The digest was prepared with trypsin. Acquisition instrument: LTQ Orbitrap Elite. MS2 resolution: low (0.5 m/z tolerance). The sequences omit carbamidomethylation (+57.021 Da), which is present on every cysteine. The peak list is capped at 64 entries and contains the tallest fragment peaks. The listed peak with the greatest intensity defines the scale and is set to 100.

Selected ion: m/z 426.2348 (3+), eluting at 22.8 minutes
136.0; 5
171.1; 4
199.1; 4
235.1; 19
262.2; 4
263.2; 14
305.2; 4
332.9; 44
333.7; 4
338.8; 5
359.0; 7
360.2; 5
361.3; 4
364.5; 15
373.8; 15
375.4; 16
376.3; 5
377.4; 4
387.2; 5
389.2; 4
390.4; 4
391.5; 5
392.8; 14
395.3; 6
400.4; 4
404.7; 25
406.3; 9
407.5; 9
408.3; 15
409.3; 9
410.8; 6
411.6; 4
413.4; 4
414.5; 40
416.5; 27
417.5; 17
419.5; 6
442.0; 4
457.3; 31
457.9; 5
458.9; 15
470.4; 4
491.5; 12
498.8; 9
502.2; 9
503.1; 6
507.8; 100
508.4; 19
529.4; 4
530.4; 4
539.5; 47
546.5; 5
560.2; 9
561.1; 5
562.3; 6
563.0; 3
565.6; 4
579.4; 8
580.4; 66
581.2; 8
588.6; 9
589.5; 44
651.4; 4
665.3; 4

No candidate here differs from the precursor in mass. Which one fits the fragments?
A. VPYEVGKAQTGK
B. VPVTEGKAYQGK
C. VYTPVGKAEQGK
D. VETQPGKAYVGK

Pick C, VYTPVGKAEQGK. Counting the matched b and y ions gives 7 for A, 5 for B, 9 for C and 7 for D.

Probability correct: 0.98
Interpreted peaks:
immonium Y: 136.0
a2: 235.1
b2: 263.2
y9^2: 457.3
y10^2: 507.8
b5: 560.2
y11^2: 589.5